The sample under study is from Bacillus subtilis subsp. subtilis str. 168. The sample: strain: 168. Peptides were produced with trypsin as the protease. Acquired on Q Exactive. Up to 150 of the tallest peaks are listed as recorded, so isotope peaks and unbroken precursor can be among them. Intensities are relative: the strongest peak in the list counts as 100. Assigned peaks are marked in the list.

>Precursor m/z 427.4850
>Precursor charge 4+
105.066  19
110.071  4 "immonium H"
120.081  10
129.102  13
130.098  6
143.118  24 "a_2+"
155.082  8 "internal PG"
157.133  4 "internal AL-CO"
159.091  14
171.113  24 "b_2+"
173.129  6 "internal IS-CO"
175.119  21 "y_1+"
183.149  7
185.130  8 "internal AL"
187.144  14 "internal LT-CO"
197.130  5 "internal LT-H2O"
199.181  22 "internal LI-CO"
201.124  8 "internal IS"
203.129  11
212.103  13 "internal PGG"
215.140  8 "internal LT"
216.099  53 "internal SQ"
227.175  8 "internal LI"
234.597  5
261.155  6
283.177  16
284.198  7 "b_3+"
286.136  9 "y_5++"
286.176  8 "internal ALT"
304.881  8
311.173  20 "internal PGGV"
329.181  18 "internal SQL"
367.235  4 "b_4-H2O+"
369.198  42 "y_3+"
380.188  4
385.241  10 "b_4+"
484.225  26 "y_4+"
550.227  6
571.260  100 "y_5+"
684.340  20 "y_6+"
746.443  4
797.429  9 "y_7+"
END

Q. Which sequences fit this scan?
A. {"VALTPGGVSQLISN[+0.9840]GHR": "99%"}

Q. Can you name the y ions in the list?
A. y1, y3, y4, y5, y6 and y7.

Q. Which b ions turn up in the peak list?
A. b2, b3 and b4.